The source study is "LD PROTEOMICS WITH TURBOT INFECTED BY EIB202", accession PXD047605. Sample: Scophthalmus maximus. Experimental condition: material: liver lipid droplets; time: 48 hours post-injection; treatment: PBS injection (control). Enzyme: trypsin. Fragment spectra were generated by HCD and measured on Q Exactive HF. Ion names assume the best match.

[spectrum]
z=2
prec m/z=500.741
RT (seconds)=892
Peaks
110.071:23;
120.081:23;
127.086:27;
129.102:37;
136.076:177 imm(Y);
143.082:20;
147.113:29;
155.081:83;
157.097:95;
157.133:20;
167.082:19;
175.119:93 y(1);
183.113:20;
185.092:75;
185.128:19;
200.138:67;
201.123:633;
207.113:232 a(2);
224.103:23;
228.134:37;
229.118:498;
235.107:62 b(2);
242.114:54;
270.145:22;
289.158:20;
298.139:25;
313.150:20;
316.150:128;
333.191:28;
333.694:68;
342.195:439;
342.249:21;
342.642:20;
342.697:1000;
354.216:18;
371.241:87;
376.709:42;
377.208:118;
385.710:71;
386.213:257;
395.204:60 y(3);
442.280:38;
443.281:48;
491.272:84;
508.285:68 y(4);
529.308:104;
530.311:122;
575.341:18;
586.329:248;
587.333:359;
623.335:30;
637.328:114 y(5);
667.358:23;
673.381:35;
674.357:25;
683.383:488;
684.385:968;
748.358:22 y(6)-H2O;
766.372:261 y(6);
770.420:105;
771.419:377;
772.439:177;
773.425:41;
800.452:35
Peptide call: AYEELGYR
Match confidence: highly likely, 90%
Calculated mass: 999.4662 Da | Intensity explained: 13% | Cleavages seen: 5 of 7 | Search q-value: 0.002 | Observed mass: 999.467 Da
Probable co-eluting peptide: DLSPGSAPVR (2+, m/z 499.77): b(2) 229.118, b(3) 316.150, y(3) 371.241, y(5) 529.308, y(6) 586.329, y(7) 683.383